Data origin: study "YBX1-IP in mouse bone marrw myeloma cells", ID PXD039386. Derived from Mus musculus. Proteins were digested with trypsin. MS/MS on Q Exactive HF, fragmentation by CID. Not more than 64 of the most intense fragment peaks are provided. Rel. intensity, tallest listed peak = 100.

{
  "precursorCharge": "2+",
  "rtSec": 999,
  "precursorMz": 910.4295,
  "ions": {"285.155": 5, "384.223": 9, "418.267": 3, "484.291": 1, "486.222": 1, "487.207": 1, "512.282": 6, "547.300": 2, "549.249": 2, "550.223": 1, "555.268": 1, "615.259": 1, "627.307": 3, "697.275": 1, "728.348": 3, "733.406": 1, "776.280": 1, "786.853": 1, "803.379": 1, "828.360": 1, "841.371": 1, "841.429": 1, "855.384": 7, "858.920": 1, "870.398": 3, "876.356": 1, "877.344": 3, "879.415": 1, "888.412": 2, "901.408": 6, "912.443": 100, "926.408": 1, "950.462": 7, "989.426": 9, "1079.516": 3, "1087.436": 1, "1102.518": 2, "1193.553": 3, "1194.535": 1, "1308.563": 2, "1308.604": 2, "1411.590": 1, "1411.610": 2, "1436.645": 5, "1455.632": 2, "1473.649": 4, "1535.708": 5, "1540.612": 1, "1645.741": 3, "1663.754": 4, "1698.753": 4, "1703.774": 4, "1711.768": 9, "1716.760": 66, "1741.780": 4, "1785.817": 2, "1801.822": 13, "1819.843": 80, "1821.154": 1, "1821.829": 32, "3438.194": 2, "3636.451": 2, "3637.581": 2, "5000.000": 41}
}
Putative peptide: (cam)-VQVQDNEGC(cam)SVEATVK (good, 90%)
Modified residues: carbamidomethylation on the N-terminus and carbamidomethylation on C9; Molecular formula: C73H122N22O30S; Calculated monoisotopic mass: 1818.8418 Da; Precursor mass error: +1.5 ppm; Bond coverage: 11 of 15; Protein: Filamin-A (Flna, Q8BTM8); Neutral mass: 1818.844 Da; Residues whose order the peaks leave open: G8-C9, S10-V11, T14-K16
Annotated peaks:
285.155	b2
384.223	b3
418.267	y4
484.291	a4
512.282	b4
547.300	y5
627.307	b5
733.406	y7
870.398	b7
901.408	precursor-H2O 2+
950.462	y9
1079.516	y10
1087.436	b9
1193.553	y11
1308.563	y12
1436.645	y13
1455.632	b13-H2O
1473.649	b13
1535.708	y14
1645.741	y15-H2O
1663.754	y15
1819.843	precursor